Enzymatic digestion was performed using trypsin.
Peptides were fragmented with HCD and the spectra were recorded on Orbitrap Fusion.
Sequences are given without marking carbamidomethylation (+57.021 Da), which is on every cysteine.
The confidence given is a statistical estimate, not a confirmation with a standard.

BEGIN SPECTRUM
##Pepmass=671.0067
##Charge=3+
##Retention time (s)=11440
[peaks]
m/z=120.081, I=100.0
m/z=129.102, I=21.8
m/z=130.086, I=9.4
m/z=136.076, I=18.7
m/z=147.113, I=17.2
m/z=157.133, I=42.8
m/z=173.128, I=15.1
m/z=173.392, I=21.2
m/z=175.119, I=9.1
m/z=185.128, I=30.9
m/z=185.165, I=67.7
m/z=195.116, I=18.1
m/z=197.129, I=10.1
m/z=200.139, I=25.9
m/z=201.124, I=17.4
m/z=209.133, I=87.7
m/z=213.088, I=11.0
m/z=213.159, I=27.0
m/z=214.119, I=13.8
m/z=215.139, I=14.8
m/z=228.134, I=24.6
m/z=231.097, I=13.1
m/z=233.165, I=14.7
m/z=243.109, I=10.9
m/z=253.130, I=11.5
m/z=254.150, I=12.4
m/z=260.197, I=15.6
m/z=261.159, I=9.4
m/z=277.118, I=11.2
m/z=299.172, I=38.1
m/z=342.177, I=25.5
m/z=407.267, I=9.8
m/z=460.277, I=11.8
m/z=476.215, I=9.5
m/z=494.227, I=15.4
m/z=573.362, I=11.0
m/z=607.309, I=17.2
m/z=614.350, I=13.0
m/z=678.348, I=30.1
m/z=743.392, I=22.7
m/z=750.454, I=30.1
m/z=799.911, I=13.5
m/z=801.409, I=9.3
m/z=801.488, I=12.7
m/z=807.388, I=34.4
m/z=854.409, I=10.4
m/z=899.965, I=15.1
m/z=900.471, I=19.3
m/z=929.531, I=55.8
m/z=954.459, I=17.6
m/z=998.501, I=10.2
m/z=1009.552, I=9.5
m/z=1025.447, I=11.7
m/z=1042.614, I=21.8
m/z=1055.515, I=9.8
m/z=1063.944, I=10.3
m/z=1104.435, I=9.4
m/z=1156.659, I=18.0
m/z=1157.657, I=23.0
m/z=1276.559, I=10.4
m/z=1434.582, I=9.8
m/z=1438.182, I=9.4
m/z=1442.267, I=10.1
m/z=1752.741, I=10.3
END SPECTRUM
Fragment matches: no ion series assigned
Leading candidate: not identified
Measured neutral mass: 2009.998 Da